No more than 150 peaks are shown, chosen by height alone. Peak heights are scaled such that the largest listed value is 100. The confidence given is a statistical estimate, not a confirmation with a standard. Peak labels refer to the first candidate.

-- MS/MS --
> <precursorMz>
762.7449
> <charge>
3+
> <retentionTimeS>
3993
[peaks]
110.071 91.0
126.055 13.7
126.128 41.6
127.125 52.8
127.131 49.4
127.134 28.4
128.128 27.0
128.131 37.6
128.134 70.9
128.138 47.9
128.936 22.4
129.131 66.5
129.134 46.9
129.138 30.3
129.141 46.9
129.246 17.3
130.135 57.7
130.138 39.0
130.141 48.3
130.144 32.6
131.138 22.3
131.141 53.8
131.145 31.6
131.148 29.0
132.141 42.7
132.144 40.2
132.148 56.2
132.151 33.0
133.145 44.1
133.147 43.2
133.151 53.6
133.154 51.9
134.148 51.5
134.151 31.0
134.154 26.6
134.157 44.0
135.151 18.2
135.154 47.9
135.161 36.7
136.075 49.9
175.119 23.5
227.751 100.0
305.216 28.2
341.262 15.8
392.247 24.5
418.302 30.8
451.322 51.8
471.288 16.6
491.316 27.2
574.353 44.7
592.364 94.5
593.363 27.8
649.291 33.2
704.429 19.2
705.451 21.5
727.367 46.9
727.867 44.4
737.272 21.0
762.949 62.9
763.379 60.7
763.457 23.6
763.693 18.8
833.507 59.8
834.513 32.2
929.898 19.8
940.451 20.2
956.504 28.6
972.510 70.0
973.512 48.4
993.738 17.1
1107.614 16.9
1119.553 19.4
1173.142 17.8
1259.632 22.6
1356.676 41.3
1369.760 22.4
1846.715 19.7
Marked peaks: reporter ion 126.128 | reporter ion 127.125 | reporter ion 127.131 | reporter ion 127.134 | reporter ion 128.128 | reporter ion 128.131 | reporter ion 128.134 | reporter ion 128.138 | reporter ion 129.131 | reporter ion 129.134 | reporter ion 129.138 | reporter ion 129.141 | reporter ion 130.135 | reporter ion 130.138 | reporter ion 130.141 | reporter ion 130.144 | reporter ion 131.138 | reporter ion 131.141 | reporter ion 131.145 | reporter ion 131.148 | reporter ion 132.141 | reporter ion 132.144 | reporter ion 132.148 | reporter ion 132.151 | reporter ion 133.145 | reporter ion 133.147 | reporter ion 133.151 | reporter ion 133.154 | reporter ion 134.148 | reporter ion 134.151 | reporter ion 134.154 | reporter ion 134.157 | reporter ion 135.151 | reporter ion 135.154 | reporter ion 135.161 | y1 175.119 | whole tag 305.216 | b1 392.247 | b2 491.316 | b3-H2O 574.353 | b3 592.364 | b3 isotope 593.363 | y6 649.291 | b4 705.451 | y14^2 727.367 | y14^2 isotope 727.867 | b5 833.507 | b5 isotope 834.513 | y9 972.510 | y9 isotope 973.512 | y12 1259.632 | y13 1356.676
Ranked matches:
- (+304.21)-SVTIQPPTGEPLLGNDSTR	very strong, 99%
Elemental formula: C92[13C]7H165N25[15N]2O34 | Mass error: -2.6 ppm | Share of listed intensity explained: 73% | Protein: Vang-like protein 1 (VANGL1, Q8TAA9) | Location: 45-63

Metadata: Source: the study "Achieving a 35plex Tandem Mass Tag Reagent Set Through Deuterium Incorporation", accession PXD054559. The sample derives from Homo sapiens. Conditions of this sample: material: cells. The peptides result from digestion with trypsin. Fragmentation method: HCD.